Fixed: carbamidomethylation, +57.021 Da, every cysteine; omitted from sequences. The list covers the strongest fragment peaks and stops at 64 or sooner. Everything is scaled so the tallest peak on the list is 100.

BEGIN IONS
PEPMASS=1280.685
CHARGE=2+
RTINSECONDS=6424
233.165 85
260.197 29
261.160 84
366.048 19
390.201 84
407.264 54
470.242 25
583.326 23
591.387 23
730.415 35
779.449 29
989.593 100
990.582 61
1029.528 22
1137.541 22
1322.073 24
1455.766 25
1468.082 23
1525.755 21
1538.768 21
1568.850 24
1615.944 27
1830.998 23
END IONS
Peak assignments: a2 at 233.17; y2 at 260.20; b2 at 261.16; b3 at 390.20; y3 at 407.26; PLGMA internal at 470.24; PLGMAI internal at 583.33; y5 at 591.39; b6 at 730.42; y7 at 779.45; y9 at 989.59; y18 2+ at 1029.53; y13 at 1455.77; y14 at 1568.85
Proposed sequence: FLEIGK(ac)FDLSQNHPLGMAIFLK
Est. probability: 99%
Modifications: acetylation on K6
Molecular formula: C121H186N28O31S
Matched intensity: 73%
Backbone bonds with an ion: 11 of 21
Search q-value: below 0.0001
Species: Homo sapiens
Precursor neutral mass: 2559.355 Da

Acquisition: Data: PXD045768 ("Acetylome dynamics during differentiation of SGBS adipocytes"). The sample analysed here came from Homo sapiens. Urea lysis, reduction/alkylation, tryptic digestion, acetyl-lysine peptide immunoaffinity enrichment (PTMScan); label-free nanoLC C18 170 min gradient, Q Exactive HF positive-mode DDA top 10. Sample conditions: strain: SGBS; material: differentiating adipocytes (cells); treatment: adipogenic differentiation; extract: acetyl-lysine immunoaffinity enriched peptides. Proteolytic enzyme: trypsin. Spectrometer: Q Exactive HF.